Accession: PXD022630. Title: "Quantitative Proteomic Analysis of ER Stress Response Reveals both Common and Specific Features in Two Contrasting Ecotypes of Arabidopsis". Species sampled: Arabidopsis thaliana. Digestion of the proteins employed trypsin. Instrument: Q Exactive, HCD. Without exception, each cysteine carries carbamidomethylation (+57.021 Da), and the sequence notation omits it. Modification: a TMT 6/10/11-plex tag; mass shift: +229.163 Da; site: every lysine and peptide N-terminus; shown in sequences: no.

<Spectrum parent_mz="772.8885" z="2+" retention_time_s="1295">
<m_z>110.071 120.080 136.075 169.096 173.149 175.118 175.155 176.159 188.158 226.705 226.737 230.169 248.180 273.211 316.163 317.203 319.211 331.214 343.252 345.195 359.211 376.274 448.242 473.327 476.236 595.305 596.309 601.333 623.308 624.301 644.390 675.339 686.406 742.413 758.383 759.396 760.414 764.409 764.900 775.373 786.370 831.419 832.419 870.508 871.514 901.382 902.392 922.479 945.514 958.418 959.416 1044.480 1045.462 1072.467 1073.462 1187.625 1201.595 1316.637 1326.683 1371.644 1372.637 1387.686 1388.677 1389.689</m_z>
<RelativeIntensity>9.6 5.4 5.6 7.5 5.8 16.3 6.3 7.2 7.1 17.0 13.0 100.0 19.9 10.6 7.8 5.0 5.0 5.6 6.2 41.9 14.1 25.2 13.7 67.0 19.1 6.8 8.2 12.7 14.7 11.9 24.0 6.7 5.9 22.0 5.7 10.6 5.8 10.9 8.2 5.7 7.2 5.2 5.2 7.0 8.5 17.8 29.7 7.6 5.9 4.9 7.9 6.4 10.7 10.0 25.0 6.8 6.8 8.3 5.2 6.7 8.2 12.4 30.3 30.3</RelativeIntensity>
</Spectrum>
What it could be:
- DMFYDGNPK | firm
Calculated mass: 1543.7747 Da
Error: -7.9 ppm
Intensity explained: 44%
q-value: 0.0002
Neutral mass: 1543.762 Da
Order taken from the database: none
Identified fragments: 120.08 = immonium F, 136.08 = immonium Y, 230.17 = intact tag, 317.20 = a1, 345.20 = b1, 376.27 = y1, 448.24 = a2, 473.33 = y2, 476.24 = b2, 595.31 = a3, 623.31 = b3, 624.30 = b3 isotope, 644.39 = y4, 786.37 = b4, 901.38 = b5, 922.48 = y6, 958.42 = b6, 1072.47 = b7